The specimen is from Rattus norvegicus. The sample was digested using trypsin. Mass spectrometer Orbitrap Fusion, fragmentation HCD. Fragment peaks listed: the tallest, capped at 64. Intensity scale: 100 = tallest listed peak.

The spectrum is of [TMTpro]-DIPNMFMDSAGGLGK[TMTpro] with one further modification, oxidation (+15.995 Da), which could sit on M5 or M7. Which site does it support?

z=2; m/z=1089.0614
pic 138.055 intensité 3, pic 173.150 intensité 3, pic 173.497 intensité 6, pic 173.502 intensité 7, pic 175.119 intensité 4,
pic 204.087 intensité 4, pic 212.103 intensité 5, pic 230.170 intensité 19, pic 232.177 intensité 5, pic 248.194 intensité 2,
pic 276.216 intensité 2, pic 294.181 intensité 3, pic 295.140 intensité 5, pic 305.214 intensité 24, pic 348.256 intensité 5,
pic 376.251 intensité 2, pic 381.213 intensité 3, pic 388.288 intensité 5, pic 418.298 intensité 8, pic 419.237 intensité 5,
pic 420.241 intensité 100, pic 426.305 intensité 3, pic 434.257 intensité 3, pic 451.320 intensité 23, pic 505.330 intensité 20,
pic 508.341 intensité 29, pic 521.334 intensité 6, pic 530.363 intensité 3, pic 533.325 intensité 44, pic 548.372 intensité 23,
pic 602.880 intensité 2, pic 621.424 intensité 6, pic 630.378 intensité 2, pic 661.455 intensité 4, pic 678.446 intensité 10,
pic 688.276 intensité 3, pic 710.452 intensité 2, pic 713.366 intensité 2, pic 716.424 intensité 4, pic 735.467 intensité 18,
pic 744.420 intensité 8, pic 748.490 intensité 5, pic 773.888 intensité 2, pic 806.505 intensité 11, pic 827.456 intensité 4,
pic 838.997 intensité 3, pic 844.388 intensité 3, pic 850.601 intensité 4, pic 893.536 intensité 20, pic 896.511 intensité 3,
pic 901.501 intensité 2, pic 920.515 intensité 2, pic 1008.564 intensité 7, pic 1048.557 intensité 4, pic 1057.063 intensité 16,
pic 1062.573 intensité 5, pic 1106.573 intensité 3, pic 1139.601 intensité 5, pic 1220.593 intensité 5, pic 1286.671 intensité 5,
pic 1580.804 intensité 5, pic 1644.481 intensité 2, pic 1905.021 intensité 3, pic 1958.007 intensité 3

M5 is the site: [TMTpro]-DIPNM[Oxidation]FMDSAGGLGK[TMTpro]. The signal assigned to y9 at 1139.601 and y10 at 1286.671 is compatible with M5 and not with M7.

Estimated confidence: very high, 99%
Assignments: 420.241 [b1], 533.325 [b2], 508.341 [y2], 305.214 [cleaved tag], 451.320 [y1], 893.536 [y7], 505.330 [a2], 735.467 [y5], 1057.063 [precursor-CH4SO^2+], 806.505 [y6], 678.446 [y4], 744.420 [b4], 1008.564 [y8], 621.424 [y3], 1139.601 [y9], 1580.804 [y13-CH4SO], 1286.671 [y10], 212.103 [int PN], 1220.593 [b8-CH4SO], 827.456 [b5-CH4SO], 716.424 [a4], 630.378 [b3]